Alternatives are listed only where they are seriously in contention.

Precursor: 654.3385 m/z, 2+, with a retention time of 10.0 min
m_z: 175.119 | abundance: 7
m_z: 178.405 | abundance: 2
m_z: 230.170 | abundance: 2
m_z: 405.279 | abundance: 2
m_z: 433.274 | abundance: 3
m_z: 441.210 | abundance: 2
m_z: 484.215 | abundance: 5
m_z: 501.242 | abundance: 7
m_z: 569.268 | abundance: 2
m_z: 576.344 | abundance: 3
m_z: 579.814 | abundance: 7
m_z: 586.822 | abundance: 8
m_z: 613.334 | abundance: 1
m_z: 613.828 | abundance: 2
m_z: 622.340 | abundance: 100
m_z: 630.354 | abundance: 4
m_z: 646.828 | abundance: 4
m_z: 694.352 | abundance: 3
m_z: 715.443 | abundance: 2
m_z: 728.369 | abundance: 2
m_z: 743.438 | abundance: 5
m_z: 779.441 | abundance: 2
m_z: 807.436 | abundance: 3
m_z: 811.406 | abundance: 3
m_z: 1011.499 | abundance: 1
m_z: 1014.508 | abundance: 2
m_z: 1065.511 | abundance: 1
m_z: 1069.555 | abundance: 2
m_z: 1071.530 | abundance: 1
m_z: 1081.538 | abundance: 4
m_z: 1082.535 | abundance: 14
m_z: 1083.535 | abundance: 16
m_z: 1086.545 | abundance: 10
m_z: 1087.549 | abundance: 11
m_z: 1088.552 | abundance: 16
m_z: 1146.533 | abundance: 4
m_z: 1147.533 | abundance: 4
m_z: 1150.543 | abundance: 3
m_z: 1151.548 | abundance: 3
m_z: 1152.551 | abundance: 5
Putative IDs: {"(tmtpro)-QM(ox)NIPGGDR": "90%"}
Modified residues: a TMTpro tag on the N-terminus and oxidation on M2
Calculated monoisotopic mass: 1306.6624 Da
Precursor error: +0.0 ppm
Explained intensity: 53%
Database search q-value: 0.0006
From protein: Testin (TES, Q9UGI8)
Position in protein: 205-213
Precursor neutral mass: 1306.662 Da
Order not shown by the fragments: P5-D8
Assigned peaks: 175.119: y1 +R; 501.242: y5; 728.369: y7 +NI; 433.274: b1 +(tmtpro)-Q; 694.352: b3 +M(ox)N; 807.436: b4 +I; 484.215: y5-NH3; 811.406: y8-CH4SO; 630.354: b3-CH4SO; 743.438: b4-CH4SO; 1069.555: b8-CH4SO; 405.279: a1; 779.441: a4; 622.340: prec-CH4SO^2+

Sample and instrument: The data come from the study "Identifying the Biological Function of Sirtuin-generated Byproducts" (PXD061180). Derived from Homo sapiens. The sample: strain: HCT116; material: cell lysate; extract: soluble fraction after 48-58 °C heat gradient; multiplexed treatments: water control, O-acetyl-ADP-ribose, ADP-ribose, nicotinamide, NAD, AMP (1 mM each). The enzyme used for digestion was trypsin. MS/MS on Orbitrap Fusion Lumos, fragmentation by HCD.